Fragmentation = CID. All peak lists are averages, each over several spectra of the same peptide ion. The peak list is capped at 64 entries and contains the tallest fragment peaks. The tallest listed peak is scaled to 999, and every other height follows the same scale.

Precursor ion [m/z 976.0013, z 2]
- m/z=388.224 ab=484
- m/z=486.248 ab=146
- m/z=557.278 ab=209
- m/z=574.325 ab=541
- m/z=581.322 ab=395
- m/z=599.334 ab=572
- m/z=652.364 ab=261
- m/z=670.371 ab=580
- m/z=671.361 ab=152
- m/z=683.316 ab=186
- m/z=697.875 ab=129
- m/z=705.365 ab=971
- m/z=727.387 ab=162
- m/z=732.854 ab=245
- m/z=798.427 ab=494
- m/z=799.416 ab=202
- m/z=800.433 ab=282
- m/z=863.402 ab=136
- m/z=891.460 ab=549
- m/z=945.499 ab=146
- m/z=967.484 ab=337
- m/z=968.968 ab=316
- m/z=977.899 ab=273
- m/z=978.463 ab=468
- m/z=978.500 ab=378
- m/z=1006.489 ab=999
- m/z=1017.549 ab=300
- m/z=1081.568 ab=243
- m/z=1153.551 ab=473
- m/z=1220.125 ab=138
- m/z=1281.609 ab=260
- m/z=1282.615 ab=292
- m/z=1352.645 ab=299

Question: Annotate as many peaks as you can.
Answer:
- y_3 +NVR, 388.224
- y_5 +SV, 574.325
- y_6 +M, 705.365
- y_8 +SV, 891.460
- y_9 +D, 1006.489
- y_10 +F, 1153.551
- y_11 +Q, 1281.609
- y_12 +A, 1352.645
- b_5, 486.248
- b_6 +L, 599.334
- b_7 +A, 670.371
- b_8 +Q, 798.427
- b_9 +F, 945.499
- b_6-H2O, 581.322
- b_7-H2O, 652.364
- precursor-NH3^2+, 967.484
- y_11 isotope, 1282.615

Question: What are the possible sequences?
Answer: VASLDLAQFDSVMSVNVR [0.99]

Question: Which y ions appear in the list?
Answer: y3, y5, y6, y8, y9, y10, y11 and y12.

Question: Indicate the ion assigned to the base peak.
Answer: The peak at m/z 1006.489 comes from y_9, that is, the last 9 residues (DSVMSVNVR), charge 1+.

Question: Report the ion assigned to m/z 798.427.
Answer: mz=798.427; ion=b_8; description=the first 8 residues (VASLDLAQ), charge 1+

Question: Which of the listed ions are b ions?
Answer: b5, b6, b7, b8 and b9.